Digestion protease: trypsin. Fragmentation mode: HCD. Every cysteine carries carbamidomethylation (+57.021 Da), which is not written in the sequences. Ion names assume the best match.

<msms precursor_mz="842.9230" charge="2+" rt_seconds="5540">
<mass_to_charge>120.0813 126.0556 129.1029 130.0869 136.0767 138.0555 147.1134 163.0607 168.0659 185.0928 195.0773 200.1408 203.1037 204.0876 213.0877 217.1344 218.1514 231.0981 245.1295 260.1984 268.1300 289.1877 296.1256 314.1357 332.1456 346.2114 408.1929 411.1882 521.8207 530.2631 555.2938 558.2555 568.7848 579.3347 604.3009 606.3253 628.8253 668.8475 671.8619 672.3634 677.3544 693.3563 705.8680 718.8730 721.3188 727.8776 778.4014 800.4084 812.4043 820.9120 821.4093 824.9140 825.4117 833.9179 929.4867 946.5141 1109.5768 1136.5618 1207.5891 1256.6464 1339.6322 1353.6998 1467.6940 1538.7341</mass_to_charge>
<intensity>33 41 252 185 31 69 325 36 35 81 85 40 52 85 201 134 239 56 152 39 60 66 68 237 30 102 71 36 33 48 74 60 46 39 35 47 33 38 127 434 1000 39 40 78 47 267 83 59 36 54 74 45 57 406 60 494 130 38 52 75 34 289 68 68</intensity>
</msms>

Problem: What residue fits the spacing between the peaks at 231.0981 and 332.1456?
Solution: Between the peaks lies a gap of 101.0475, matching threonine (T), for which the residue mass is 101.0477.

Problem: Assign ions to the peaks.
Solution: 147.1134 = y1 +K; 218.1514 = y2 +A; 289.1877 = y3 +A; 346.2114 = y4 +G; 606.3253 = y6 +PY; 693.3563 = y7 +S; 946.5141 = y9 +PR; 1109.5768 = y10 +Y; 555.2938 = y10^2; 1256.6464 = y11 +F; 628.8253 = y11^2; 1353.6998 = y12 +P; 677.3544 = y12^2; 727.8776 = y13^2 +T; 778.4014 = y14^2 +T; 231.0981 = b2 +ET; 332.1456 = b3 +T; 1339.6322 = b11; 1467.6940 = b13 +GA; 1538.7341 = b14 +A; 129.1029 = y1-H2O; 130.0869 = y1-NH3; 200.1408 = y2-H2O; 929.4867 = y9-NH3; 718.8730 = y13-H2O^2; 213.0877 = b2-H2O; 314.1357 = b3-H2O; 411.1882 = b4-H2O; 558.2555 = b5-H2O; 721.3188 = b6-H2O; 203.1037 = a2; 833.9179 = p-H2O^2; 185.0928 = internal-SP; 217.1344 = internal-PF-CO; 245.1295 = internal-PF; 408.1929 = internal-PFY; 120.0813 = imm(F); 136.0767 = imm(Y)

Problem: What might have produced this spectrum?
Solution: ETTPFYPRSPYGAAK 99%

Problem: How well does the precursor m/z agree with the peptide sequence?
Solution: Error +3.4 ppm vs. calculated m/z 842.9201.

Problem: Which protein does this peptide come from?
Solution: GDP-mannose 4,6 dehydratase (GMDS, O60547), residues 169 to 183.